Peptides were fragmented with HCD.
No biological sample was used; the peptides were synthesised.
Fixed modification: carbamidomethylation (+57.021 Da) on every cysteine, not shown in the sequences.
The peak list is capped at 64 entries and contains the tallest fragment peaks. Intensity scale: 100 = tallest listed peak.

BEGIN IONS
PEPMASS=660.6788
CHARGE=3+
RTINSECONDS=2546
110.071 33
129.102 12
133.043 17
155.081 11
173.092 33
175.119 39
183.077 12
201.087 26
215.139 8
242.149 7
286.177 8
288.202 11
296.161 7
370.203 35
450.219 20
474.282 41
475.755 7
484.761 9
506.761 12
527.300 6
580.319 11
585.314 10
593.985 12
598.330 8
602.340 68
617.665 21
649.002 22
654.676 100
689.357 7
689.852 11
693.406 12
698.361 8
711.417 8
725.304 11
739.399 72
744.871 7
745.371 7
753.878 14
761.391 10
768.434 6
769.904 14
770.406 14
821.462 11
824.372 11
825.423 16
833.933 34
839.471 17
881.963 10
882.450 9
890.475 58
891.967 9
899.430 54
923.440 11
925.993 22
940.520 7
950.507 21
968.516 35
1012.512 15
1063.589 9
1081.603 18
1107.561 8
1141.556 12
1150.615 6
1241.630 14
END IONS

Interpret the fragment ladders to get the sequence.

In neutral form, the 3+ precursor at m/z 660.6788 has a mass of 1979.015 Da.

y ions, from the C-terminus, starting at water plus a proton (19.018):
y1 175.119: +156.101 = R
y2 288.202: +113.083 = L/I
y3 474.282: +186.080 = W
y4 602.340: +128.058 = Q
y5 739.399: +137.059 = H
y6 899.430: +160.031 = C(+57.02)
y7 1012.512: +113.082 = L/I
y8 1141.556: +129.044 = E
MH+ exceeds the last y ion by 838.47, corresponding to an unread stretch

Start at 1.007 (a proton) and follow the b series from the N-terminus:
b2 201.087: +200.080 = maybe A + E; order not shown
b? 598.330: +397.243 = an unread stretch
b? 711.417: +113.087 = L/I
b? 839.471: +128.054 = Q
b? 968.516: +129.045 = E
b? 1081.603: +113.087 = L/I
b? 1241.630: +160.027 = C(+57.02)

That gives <gap 200.080><gap 397.243>LQELCHQWLR; these steps do not settle the rest. Any L could be I.

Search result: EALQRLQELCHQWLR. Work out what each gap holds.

200.080 Da is EA, whose residues add up to 200.080.
397.243 Da is LQR, whose residues add up to 397.244.
The whole peptide comes to 1979.016 Da, against 1979.015 measured.

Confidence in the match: 99%
Peaks accounted for:
110.07  imm(H)
133.04  imm(C(cam))
173.09  a2
175.12  y1
183.08  b2-H2O
201.09  b2
242.15  internal LQ
286.18  a3
288.20  y2
296.16  b3-H2O
370.20  y5++
450.22  y6++
474.28  y3
475.76  b8-H2O++
484.76  b8++
506.76  y7++
580.32  b5-H2O
585.31  y4-NH3
593.99  y13+++
598.33  b5
602.34  y4
617.67  y14+++
654.68  precursor-H2O+++
689.85  b11++
693.41  b6-H2O
711.42  b6
739.40  y5
744.87  b12-H2O++
745.37  b12-NH3++
753.88  b12++
761.39  y11-NH3++
769.90  y11++
770.41  y11++ isotope
821.46  b7-H2O
825.42  y12-NH3++
833.93  y12++
839.47  b7
881.96  y13-NH3++
890.48  y13++
899.43  y6
925.99  y14++
940.52  a8
950.51  b8-H2O
968.52  b8
1012.51  y7
1063.59  b9-H2O
1081.60  b9
1141.56  y8
1241.63  b10